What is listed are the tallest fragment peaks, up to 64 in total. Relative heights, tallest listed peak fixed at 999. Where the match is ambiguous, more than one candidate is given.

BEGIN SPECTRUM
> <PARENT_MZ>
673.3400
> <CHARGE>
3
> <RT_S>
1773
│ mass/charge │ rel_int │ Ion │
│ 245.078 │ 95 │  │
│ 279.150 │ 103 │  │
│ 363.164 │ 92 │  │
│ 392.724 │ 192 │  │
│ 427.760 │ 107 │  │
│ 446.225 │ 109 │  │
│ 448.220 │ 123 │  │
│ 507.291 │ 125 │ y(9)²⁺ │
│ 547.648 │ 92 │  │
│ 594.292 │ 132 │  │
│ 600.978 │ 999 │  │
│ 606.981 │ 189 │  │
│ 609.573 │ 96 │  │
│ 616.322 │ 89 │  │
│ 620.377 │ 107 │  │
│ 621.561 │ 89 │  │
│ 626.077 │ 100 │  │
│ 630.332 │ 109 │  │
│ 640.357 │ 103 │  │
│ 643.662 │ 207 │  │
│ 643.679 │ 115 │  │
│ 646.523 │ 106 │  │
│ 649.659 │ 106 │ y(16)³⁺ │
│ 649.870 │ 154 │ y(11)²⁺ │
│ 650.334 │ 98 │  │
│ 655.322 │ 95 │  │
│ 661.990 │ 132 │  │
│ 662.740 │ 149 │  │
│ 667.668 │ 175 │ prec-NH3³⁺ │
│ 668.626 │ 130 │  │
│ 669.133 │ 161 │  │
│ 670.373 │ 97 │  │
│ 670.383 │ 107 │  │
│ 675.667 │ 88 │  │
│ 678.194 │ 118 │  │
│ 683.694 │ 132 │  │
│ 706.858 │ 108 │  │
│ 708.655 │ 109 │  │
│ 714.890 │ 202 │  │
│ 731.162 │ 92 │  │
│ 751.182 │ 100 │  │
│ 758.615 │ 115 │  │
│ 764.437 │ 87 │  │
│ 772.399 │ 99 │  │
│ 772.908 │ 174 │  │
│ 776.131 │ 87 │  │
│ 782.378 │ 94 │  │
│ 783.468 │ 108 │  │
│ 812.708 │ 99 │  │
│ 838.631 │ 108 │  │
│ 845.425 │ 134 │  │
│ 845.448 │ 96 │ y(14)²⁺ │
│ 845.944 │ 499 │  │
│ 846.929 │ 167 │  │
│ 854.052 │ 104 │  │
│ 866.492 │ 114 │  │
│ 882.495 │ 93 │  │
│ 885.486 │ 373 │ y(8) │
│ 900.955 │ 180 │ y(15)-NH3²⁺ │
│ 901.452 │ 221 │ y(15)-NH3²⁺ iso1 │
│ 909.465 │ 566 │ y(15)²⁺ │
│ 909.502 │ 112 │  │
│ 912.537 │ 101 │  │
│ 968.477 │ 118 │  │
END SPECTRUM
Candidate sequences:
1. AEQFDEWVKPKDMLGPK - fairly confident
Backbone bonds with an ion: 6 of 16 | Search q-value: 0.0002

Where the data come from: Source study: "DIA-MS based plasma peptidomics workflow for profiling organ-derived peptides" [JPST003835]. The biological material was derived from Mus musculus. The peptides under study were measured in the absence of a protease digestion step. Recorded on timsTOF HT.